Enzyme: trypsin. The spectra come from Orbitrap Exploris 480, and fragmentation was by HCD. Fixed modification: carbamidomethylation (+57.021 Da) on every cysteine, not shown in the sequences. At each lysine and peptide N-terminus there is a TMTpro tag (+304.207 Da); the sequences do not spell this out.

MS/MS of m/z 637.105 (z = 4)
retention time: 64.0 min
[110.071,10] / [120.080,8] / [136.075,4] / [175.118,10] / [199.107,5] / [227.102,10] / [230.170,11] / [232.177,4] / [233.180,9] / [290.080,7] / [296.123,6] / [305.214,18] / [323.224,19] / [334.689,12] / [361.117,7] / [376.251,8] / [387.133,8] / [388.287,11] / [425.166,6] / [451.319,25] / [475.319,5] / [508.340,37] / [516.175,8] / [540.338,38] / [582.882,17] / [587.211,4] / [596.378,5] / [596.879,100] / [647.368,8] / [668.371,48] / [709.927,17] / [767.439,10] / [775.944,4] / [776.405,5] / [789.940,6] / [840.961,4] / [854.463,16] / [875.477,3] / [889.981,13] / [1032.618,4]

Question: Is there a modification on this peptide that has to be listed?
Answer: No modification to report.

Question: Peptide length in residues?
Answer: 15 residues long.

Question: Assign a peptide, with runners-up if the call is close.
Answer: AVGDKLPECEAVCGK, probability 0.99

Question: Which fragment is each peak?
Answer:
199.107	internal PE-CO
227.102	internal PE
290.080	internal EC
305.214	intact tag
334.689	y3²⁺
361.117	internal CEA
376.251	b1
387.133	internal PEC
451.319	y1
475.319	b2
508.340	y2
516.175	internal PECE
540.338	b5²⁺
587.211	internal PECEA
596.879	b6²⁺
647.368	b4
668.371	y3
709.927	b8²⁺
767.439	y4
789.940	b9²⁺
854.463	b10²⁺
889.981	b11²⁺

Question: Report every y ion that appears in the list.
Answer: y1, y2, y3 and y4.

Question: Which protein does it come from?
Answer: Haptoglobin (HP, P00738), residues 137 to 151 (shared; other genes: 1).

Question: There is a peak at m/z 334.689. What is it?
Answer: The peak at m/z 334.689 is the ion y3²⁺, which here means the last 3 residues (CGK), charge 2+.